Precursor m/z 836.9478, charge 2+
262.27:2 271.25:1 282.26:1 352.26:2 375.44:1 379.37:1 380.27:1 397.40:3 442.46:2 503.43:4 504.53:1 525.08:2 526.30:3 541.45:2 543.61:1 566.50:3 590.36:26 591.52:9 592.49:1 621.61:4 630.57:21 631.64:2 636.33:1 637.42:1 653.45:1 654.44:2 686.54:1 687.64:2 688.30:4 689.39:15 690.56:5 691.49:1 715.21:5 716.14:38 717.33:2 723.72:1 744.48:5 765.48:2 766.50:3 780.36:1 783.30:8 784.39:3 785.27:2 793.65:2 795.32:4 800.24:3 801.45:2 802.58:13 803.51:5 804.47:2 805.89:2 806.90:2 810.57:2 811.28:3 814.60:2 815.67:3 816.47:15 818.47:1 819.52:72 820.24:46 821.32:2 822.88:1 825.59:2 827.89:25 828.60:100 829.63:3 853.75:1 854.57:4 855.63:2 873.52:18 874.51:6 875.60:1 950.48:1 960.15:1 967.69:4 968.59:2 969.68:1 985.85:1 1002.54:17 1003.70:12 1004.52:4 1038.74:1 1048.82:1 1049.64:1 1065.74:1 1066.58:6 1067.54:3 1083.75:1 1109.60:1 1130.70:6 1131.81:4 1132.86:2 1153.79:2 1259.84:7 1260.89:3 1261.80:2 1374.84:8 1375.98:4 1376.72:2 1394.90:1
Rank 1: [+57.0215]-QLDEKEALVSQLSR
Confidence in the match: low
Also possible: QLD[+57.0215]EKEALVSQLSR, very low
The site of the modification is ambiguous.
Precursor neutral mass: 1671.881 Da
Fragment annotation under the best match: 503.43 (y_4), 504.53 (y_4 isotope), 526.30 (b_4-NH3), 590.36 (y_5), 591.52 (y_5 isotope), 630.57 (y_11++), 689.39 (y_6), 690.56 (y_6 isotope), 744.48 (y_13++), 783.30 (b_6-NH3), 784.39 (b_6-NH3 isotope), 802.58 (y_7), 803.51 (y_7 isotope), 827.89 (prec-H2O++), 854.57 (b_7-NH3), 873.52 (y_8), 874.51 (y_8 isotope), 1002.54 (y_9), 1003.70 (y_9 isotope), 1066.58 (b_9-NH3), 1067.54 (b_9-NH3 isotope), 1130.70 (y_10), 1131.81 (y_10 isotope), 1259.84 (y_11), 1260.89 (y_11 isotope), 1374.84 (y_12), 1375.98 (y_12 isotope)

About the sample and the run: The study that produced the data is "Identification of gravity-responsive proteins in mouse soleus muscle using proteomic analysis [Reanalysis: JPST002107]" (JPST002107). Taxonomy: Mus musculus. The sample: strain: C57BL/6J; material: soleus muscle; treatment: hindlimb unloading. The proteins had been digested by trypsin. Instrument | LTQ Orbitrap Elite. The fragment scans are low resolution (about ±0.5 m/z).